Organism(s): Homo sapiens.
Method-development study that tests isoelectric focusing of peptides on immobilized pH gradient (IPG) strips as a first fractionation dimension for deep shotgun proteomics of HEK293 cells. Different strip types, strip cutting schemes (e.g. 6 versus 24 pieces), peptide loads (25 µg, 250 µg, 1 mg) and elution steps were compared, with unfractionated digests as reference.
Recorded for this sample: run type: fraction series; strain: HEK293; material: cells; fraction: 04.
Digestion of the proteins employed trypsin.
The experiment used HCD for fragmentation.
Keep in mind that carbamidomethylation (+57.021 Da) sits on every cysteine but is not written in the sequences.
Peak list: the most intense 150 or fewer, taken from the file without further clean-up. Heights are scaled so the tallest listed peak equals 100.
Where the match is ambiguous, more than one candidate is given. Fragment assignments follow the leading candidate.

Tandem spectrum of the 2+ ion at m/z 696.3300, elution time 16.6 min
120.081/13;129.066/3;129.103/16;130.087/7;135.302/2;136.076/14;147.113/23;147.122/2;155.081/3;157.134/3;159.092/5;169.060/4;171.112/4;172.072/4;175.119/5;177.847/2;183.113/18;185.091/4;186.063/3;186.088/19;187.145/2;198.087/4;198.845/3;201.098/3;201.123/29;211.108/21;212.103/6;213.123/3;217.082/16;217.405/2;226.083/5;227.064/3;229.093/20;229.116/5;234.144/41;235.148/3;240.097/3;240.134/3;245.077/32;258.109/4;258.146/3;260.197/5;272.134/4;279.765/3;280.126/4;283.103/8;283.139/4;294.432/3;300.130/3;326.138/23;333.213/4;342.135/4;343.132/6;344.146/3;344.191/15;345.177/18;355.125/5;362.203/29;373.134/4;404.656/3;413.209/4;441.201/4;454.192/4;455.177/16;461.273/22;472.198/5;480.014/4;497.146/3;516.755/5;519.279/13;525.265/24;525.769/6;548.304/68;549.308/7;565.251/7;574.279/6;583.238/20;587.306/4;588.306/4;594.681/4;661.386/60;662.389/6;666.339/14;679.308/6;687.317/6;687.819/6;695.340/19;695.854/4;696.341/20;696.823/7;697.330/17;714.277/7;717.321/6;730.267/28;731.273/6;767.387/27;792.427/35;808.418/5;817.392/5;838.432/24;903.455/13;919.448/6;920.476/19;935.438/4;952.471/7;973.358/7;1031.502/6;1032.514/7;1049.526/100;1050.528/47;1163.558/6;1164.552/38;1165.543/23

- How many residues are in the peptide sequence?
  Residues: 13.

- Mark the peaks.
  {"147.113": "y1", "234.144": "y2", "333.213": "y3", "519.279": "y5", "666.339": "y6", "767.387": "y7", "838.432": "y8", "952.471": "y9", "1049.526": "y10", "525.265": "y10²⁺", "1163.558": "y11", "229.093": "b2", "343.132": "b3", "129.103": "y1-H2O", "130.087": "y1-NH3", "935.438": "y9-NH3", "1031.502": "y10-H2O", "1032.514": "y10-NH3", "516.755": "y10-NH3²⁺", "201.098": "a2", "687.317": "parent-H2O²⁺", "687.819": "parent-NH3²⁺", "283.139": "PNA internal", "120.081": "immonium F", "235.148": "y2 isotope", "525.769": "y10²⁺ isotope", "1050.528": "y10 isotope"}

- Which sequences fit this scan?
  [Carbamyl]-GQNPNATFGEVSK (very high)

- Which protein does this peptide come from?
  Thymocyte selection-associated high mobility group box protein TOX (TOX, O94900), residues 281 to 293 (other genes whose proteins hold it: 2).

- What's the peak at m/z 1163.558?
  m/z 1163.558 is due to y11, that is, the last 11 residues (NPNATFGEVSK), charge 1+.

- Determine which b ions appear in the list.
  b2 and b3.

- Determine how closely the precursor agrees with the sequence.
  Using the theoretical m/z of 696.3311, one obtains an error of -1.6 ppm.